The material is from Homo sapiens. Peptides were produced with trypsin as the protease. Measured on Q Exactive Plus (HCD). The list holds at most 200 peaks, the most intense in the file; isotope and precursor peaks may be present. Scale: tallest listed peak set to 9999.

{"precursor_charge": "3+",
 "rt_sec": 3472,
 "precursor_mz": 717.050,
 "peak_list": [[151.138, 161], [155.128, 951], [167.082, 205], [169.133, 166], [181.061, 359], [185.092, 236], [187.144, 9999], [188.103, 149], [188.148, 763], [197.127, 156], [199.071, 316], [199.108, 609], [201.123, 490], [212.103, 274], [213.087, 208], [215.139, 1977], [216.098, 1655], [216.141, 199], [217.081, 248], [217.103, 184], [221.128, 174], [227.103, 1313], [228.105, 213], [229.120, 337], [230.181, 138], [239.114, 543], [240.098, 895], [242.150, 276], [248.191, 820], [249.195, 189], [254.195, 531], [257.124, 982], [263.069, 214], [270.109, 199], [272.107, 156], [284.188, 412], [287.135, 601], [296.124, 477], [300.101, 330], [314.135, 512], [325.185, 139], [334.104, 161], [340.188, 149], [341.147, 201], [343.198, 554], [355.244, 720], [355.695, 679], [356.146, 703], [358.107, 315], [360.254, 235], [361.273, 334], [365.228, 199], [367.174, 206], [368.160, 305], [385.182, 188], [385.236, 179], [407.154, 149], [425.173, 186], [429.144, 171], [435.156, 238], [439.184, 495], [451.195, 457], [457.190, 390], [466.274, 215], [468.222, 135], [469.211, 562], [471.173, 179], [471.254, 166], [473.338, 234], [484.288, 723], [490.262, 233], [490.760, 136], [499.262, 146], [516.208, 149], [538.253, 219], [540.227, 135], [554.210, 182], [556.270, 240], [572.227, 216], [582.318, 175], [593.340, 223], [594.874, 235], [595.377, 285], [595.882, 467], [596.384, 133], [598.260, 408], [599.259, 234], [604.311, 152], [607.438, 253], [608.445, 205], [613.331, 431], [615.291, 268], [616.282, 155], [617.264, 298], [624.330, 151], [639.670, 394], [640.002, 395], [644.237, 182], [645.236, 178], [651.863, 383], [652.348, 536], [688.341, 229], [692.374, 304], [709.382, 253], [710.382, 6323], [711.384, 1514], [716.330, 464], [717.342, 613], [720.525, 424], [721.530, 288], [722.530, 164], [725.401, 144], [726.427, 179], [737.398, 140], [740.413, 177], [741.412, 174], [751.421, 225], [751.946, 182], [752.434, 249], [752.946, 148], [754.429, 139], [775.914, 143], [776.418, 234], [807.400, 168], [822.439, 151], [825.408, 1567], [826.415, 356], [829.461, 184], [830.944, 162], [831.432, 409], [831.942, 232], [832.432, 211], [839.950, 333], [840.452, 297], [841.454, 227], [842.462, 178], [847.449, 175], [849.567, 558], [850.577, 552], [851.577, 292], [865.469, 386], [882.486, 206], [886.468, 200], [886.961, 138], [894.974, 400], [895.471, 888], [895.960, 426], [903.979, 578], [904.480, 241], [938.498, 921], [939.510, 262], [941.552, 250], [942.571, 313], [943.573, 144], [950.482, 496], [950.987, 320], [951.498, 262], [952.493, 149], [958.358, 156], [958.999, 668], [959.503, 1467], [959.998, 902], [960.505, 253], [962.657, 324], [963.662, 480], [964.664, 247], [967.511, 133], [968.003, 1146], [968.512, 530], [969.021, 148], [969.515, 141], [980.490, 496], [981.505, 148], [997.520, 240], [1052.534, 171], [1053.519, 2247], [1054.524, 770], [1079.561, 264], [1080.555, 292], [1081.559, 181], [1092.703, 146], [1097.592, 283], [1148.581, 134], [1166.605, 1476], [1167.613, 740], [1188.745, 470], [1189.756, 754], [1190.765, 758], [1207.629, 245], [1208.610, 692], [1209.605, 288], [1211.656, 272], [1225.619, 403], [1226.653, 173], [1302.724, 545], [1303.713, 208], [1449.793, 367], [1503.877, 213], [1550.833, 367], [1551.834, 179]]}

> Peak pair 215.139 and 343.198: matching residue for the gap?
A difference of 128.059 is observed; it matches glutamine (Q), residue mass 128.059.

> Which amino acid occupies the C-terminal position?
Lysine [K].

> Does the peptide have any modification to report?
Yes. Present: a heavy SILAC label on K8 and a heavy SILAC label on K18.

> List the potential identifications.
{"TLQQQTFK[Label:13C(6)15N(2)]IDIDPEETVK[Label:13C(6)15N(2)]": "99%"}

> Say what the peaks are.
ion	m/z
y1	155.13
int DP-CO	185.09
a2	187.14
a2 M+1	188.15
b2-H2O	197.13
int PE-CO	199.11
int TV	201.12
int DP	213.09
b2	215.14
b2 M+1	216.14
int PE	227.10
int PE M+1	228.11
int ID	229.12
int LQ	242.15
y2	254.20
int QQ	257.12
int FK[Label:13C(6)15N(2)]	284.19
b3-H2O	325.19
b3	343.20
y3	355.24
y6 2+	355.70
int PEE	356.15
int K[Label:13C(6)15N(2)]ID	365.23
int QQQ	385.18
int TFK[Label:13C(6)15N(2)]	385.24
y4-H2O	466.27
int DPEE	471.17
b4	471.25
y4	484.29
y5	613.33
y11 2+	651.86
y6-H2O	692.37
y6	710.38
y6 M+1	711.38
y12 2+	725.40
y13 2+	775.91
y13 2+ M+1	776.42
y7-H2O	807.40
y7	825.41
y7 M+1	826.42
y14-H2O 2+	830.94
y14-NH3 2+	831.43
y14 2+	839.95
y14 2+ M+1	840.45
y15-H2O 2+	894.97
y15-NH3 2+	895.47
y15 2+	903.98
y15 2+ M+1	904.48
y8	938.50
y16-H2O 2+	959.00
y16-NH3 2+	959.50
y16-NH3 2+ M+1	960.00
y16-NH3 2+ M+2	960.51
y16 2+	968.00
y16 2+ M+1	968.51
y16 2+ M+2	969.02
y16 2+ M+3	969.52
y9	1053.52
y9 M+1	1054.52
y10	1166.61
y10 M+1	1167.61
b10	1211.66
y11	1302.72
y12	1449.79
y13	1550.83
y13 M+1	1551.83

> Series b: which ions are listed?
b2, b3, b4 and b10.

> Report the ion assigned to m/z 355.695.
For m/z 355.695, the assignment is y6 2+: the last 6 residues (PEETVK), charge 2+.

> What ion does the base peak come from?
m/z 187.144 is assigned as a2, that is, the first 2 residues (TL), charge 1+, minus CO.

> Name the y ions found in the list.
y1, y2, y3, y4, y5, y6, y7, y8, y9, y10, y11, y12, y13, y14, y15 and y16.